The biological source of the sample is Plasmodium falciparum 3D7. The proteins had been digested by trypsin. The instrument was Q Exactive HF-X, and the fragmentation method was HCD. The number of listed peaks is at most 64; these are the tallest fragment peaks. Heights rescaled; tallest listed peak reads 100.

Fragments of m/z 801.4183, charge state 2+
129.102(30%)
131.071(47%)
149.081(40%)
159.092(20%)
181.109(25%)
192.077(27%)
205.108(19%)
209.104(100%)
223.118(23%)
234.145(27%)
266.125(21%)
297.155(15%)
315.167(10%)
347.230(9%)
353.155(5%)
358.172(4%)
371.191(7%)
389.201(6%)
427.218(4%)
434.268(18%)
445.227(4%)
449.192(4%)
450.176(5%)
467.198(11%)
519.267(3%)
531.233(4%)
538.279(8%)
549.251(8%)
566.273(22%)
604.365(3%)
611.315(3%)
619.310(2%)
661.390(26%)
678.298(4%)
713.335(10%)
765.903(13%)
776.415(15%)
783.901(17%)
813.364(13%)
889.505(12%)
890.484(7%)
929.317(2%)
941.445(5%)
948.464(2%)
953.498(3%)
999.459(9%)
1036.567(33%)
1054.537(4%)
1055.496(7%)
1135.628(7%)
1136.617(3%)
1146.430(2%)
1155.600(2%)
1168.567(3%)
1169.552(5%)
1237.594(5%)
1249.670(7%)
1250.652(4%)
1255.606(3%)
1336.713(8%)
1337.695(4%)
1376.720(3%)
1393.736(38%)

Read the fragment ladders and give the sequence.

The neutral mass calculated from the precursor m/z 801.4183 and charge 2+ is 1600.822 Da.

Start at 19.018 (water plus a proton) and follow the y series from the C-terminus:
y2 234.145: +215.127 = a gap consistent with K + S
y3 347.230: +113.085 = L/I
y4 434.268: +87.038 = S
y6 604.365: +170.097 = a gap consistent with A + V, or G + L/I
y7 661.390: +57.025 = G
y8 776.415: +115.025 = D
y9 889.505: +113.090 = L/I
y10 1036.567: +147.062 = F
y11 1135.628: +99.061 = V
y12 1249.670: +114.042 = N
y13 1336.713: +87.043 = S
y14 1393.736: +57.023 = G
From the last y ion up to MH+: 208.09 = a gap consistent with A + H

From the N-terminus, the b series, with one proton (1.007) as its origin:
b2 209.104: +208.097 = a gap consistent with A + H
b3 266.125: +57.021 = G
b4 353.155: +87.030 = S
b5 467.198: +114.043 = N
b6 566.273: +99.075 = V
b7 713.335: +147.062 = F
b9 941.445: +228.110 = a gap consistent with D + L/I, or E + V, or M + P
b(n) 1055.496: +114.051 = perhaps N, or G + G
b(n) 1168.567: +113.071 = L/I
b(n) 1255.606: +87.039 = S
Interval from the last b ion to the full peptide (MH+ less H2O): 328.21 = a stretch of undetermined residues

The complement of y 604.365 lies 57.02 from b 1055.496: G

So far the sequence reads {208.097}GSNVFLDGGLSL{215.127}, with masses in place of the unread parts. L = Leu or Ile.

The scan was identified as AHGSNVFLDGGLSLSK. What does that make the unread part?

AH accounts for the 208.097 gap (calc. 208.096).
SK accounts for the 215.127 gap (calc. 215.127).
Total: 1600.821 Da calculated, 1600.822 Da from the precursor.

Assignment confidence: confident
Peaks accounted for: 129.102 -> y1-H2O+ | 181.109 -> a2+ | 209.104 -> b2+ | 234.145 -> y2+ | 266.125 -> b3+ | 315.167 -> GGLS internal | 347.230 -> y3+ | 353.155 -> b4+ | 358.172 -> GSNV internal | 434.268 -> y4+ | 449.192 -> b5-H2O+ | 450.176 -> b5-NH3+ | 467.198 -> b5+ | 549.251 -> b6-NH3+ | 566.273 -> b6+ | 604.365 -> y6+ | 619.310 -> b13-H2O++ | 661.390 -> y7+ | 713.335 -> b7+ | 765.903 -> y15++ | 776.415 -> y8+ | 889.505 -> y9+ | 941.445 -> b9+ | 1036.567 -> y10+ | 1055.496 -> b11+ | 1135.628 -> y11+ | 1168.567 -> b12+ | 1237.594 -> b13-H2O+ | 1249.670 -> y12+ | 1255.606 -> b13+ | 1336.713 -> y13+ | 1376.720 -> y14-NH3+ | 1393.736 -> y14+